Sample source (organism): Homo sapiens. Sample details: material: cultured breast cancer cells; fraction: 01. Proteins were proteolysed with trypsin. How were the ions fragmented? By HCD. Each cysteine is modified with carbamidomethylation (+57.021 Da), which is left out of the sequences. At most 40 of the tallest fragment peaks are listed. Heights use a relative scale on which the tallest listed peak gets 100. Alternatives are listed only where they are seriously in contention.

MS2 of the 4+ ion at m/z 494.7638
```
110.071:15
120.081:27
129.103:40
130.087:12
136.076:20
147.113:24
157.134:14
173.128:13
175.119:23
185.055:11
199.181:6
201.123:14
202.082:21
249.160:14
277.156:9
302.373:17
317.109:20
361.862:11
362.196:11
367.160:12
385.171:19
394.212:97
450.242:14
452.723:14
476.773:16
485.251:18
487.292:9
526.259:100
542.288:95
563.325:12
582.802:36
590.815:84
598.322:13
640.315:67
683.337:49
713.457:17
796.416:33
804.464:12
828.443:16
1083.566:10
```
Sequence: TPKDSPGIPPSAGAHQLFR
Probability correct: 90%
Alternative assignments: none
Chemical formula: C88H138N26O26
Error: -0.7 ppm
Cleavages seen: 7 of 18
From protein: Ribosomal protein S6 kinase alpha-1 (RPS6KA1, Q15418)
Protein positions: 359-377
Observed mass: 1975.026 Da
Residues the ladder does not order: T1-G7, P10-S11, G13-H15, Q16-F18
Assigned peaks: 110.071 immonium H; 120.081 immonium F; 175.119 y1; 361.862 y10^3; 362.196 y10^3 M+1; 394.212 y11^3; 450.242 y8^2; 485.251 y9-NH3^2; 542.288 y10^2; 563.325 y4; 590.815 y11^2; 683.337 b7; 796.416 b8; 828.443 y7; 1083.566 y10